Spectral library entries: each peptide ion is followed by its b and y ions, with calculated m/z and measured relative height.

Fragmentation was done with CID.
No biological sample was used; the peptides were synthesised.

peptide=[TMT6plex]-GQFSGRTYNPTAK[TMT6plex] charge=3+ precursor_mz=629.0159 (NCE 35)
287.192: 6 (b(1)), 323.210: 16 (y(4)^2), 376.276: 29 (y(1)), 380.232: 3 (y(5)^2), 415.250: 9 (b(2)), 431.740: 33 (b(6)^2)
447.313: 32 (y(2)), 482.264: 11 (b(7)^2), 512.287: 3 (y(7)^2), 548.361: 28 (y(3)), 562.319: 15 (b(3)), 563.796: 14 (b(8)^2)
590.338: 4 (y(8)^2), 618.849: 11 (y(9)^2), 620.817: 37 (b(9)^2), 645.413: 100 (y(4)), 649.351: 10 (b(4)), 662.365: 16 (y(10)^2)
669.344: 6 (b(10)^2), 706.372: 10 (b(5)), 719.867: 15 (b(11)^2), 735.899: 14 (y(11)^2), 755.386: 11 (b(12)^2), 759.456: 16 (y(5))
799.928: 18 (y(12)^2), 922.520: 10 (y(6)), 963.521: 1 (b(7)), 1023.567: 10 (y(7)), 1126.584: 4 (b(8)), 1240.627: 6 (b(9))
1509.765: 1 (b(12))

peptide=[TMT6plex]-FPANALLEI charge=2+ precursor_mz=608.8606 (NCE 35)
261.145: 22 (y(2)), 374.229: 17 (y(3)), 377.239: 11 (b(1)), 487.313: 11 (y(4)), 545.328: 11 (b(3)), 558.350: 6 (y(5))
730.409: 17 (b(5)), 840.483: 6 (y(8)), 843.493: 56 (b(6)), 956.577: 100 (b(7)), 1085.619: 6 (b(8))

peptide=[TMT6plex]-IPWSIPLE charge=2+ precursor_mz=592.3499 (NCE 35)
261.145: 2 (y(2)), 343.254: 3 (b(1)), 358.197: 80 (y(3)), 471.281: 2 (y(4)), 558.313: 4 (y(5)), 626.386: 1 (b(3))
713.418: 2 (b(4)), 826.502: 100 (b(5)), 841.445: 2 (y(7)), 1036.639: 1 (b(7))

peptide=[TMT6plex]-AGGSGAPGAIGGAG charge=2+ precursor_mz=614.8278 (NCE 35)
261.119: 13 (y(4)), 374.203: 11 (y(5)), 599.315: 82 (y(8)), 630.341: 100 (b(6)), 784.415: 3 (b(8)), 855.452: 21 (b(9))
968.536: 39 (b(10)), 1025.558: 8 (b(11))

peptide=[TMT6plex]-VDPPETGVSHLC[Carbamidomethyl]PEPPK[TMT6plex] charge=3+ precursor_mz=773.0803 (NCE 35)
285.694: 2 (y(3)^2), 329.239: 4 (b(1)), 376.276: 20 (y(1)), 398.742: 2 (y(5)^2), 444.266: 65 (b(2)), 473.328: 10 (y(2))
478.757: 3 (y(6)^2), 570.381: 57 (y(3)), 603.829: 5 (y(8)^2), 624.825: 31 (b(10)^2), 638.371: 2 (b(4)), 647.345: 3 (y(9)^2)
681.367: 38 (b(11)^2), 696.879: 2 (y(10)^2), 699.424: 6 (y(4)), 725.390: 3 (y(11)^2), 761.382: 38 (b(12)^2), 796.477: 45 (y(5))
809.908: 2 (b(13)^2), 840.435: 3 (y(13)^2), 868.461: 2 (b(6)), 874.430: 32 (b(14)^2), 888.961: 1 (y(14)^2), 922.956: 3 (b(15)^2)
925.483: 3 (b(7)), 937.488: 100 (y(15)^2), 956.507: 32 (y(6)), 971.483: 3 (b(16)^2), 995.001: 4 (y(16)^2), 1024.551: 10 (b(8))
1069.591: 8 (y(7)), 1111.583: 12 (b(9)), 1248.642: 3 (b(10)), 1361.726: 1 (b(11)), 1392.751: 1 (y(10))

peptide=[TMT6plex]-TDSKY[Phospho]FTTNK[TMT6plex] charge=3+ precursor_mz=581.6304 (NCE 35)
245.663: 1 (y(2)^2), 296.187: 3 (y(3)^2), 331.218: 4 (b(1)), 346.711: 7 (y(4)^2), 376.276: 75 (y(1)), 420.245: 7 (y(5)^2)
446.245: 5 (b(2)), 452.704: 40 (b(5)^2), 490.319: 76 (y(2)), 526.239: 100 (b(6)^2), 533.277: 14 (b(3)), 541.760: 27 (y(6)^2)
576.762: 2 (b(7)^2), 591.366: 100 (y(3)), 605.807: 10 (y(7)^2), 627.286: 25 (b(8)^2), 649.323: 4 (y(8)^2), 661.372: 12 (b(4))
684.308: 11 (b(9)^2), 692.414: 92 (y(4)), 706.837: 4 (y(9)^2), 839.482: 17 (y(5)), 904.401: 12 (b(5)), 1051.470: 6 (b(6))
1152.518: 3 (b(7))